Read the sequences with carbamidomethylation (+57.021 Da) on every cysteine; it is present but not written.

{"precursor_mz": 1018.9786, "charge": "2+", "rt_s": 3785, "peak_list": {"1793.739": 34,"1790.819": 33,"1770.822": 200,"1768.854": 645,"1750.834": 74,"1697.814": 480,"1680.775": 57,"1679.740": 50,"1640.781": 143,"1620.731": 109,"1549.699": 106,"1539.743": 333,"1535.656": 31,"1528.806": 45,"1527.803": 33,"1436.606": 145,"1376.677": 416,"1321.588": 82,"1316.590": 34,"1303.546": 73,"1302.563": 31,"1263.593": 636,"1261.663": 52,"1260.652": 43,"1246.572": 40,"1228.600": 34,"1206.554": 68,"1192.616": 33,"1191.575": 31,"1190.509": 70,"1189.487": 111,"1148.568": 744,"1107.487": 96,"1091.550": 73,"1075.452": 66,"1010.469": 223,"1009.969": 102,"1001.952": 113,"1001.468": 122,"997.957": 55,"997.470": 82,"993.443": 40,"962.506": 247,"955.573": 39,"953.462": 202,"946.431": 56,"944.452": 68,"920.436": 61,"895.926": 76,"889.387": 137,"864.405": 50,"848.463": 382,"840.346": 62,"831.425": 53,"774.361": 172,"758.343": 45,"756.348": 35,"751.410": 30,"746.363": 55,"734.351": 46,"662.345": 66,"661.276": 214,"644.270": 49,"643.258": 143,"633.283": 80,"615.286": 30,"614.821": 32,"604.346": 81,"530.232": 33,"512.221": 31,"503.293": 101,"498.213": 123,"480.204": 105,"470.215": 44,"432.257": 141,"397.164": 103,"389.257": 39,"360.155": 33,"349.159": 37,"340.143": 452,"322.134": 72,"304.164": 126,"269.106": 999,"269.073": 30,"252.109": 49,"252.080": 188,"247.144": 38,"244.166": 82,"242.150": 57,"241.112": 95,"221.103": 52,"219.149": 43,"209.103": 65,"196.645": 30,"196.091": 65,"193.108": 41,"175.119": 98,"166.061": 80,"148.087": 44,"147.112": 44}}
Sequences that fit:
#1 MHAGTYIDGENPFTAGSLR: 99%
Molecular formula: C88H133N25O29S
Backbone bonds with an ion: 16 of 18
Source protein: Fibronectin type III domain protein (PBR_2610, D8DYW5)
Residues: 333-351
Protein's organism: Segatella baroniae
Ions assigned: 175.12: y1, 209.10: int. HA, 241.11: a2, 269.11: b2, 322.13: b3-H2O, 340.14: b3, 397.16: b4, 432.26: y4, 470.22: a5, 480.20: b5-H2O, 498.21: b5, 503.29: y5, 604.35: y6, 633.28: a6, 661.28: b6, 746.36: a7, 751.41: y7, 756.35: b7-H2O, 774.36: b7, 848.46: y8, 889.39: b8, 944.45: y18-H2O++, 953.46: y18++, 962.51: y9, 1009.97: p-H2O++, 1010.47: p-NH3++, 1075.45: b10, 1091.55: y10, 1148.57: y11, 1189.49: b11, 1246.57: y12-NH3, 1263.59: y12, 1376.68: y13, 1539.74: y14, 1640.78: y15, 1680.78: y16-NH3, 1697.81: y16, 1750.83: y17-H2O, 1768.85: y17

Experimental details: organism=Segatella baroniae B14. Sample details: strain: B14; material: cells; medium: M2-B. The enzyme used for digestion was trypsin. Measured on Q Exactive HF (HCD).